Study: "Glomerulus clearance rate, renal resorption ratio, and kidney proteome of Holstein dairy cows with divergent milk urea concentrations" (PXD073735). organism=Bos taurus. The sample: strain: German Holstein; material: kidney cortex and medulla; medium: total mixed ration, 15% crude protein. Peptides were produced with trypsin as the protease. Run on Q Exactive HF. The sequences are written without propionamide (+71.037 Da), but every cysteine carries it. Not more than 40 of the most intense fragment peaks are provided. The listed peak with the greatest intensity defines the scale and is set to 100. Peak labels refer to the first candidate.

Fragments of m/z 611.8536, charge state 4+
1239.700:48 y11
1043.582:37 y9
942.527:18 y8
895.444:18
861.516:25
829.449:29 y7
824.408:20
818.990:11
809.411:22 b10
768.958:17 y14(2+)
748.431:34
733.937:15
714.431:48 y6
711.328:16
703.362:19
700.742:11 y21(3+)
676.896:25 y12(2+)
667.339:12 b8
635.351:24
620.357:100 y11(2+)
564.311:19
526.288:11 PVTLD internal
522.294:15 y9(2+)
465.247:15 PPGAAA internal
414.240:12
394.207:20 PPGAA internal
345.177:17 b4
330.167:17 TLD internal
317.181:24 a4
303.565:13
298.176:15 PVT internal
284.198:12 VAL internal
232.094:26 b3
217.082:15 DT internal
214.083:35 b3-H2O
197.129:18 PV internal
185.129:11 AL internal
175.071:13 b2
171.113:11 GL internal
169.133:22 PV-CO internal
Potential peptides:
  SSGLPPGAAAVALLPVTLDTPVNRK | confident
PTMs: none | Formula: C109H186N30O33 | Source protein: Dihydropteridine reductase (QDPR, Q3T0Z7) | Order not shown by the fragments: P5-A8, A12-L13, P15-V16, T20-K25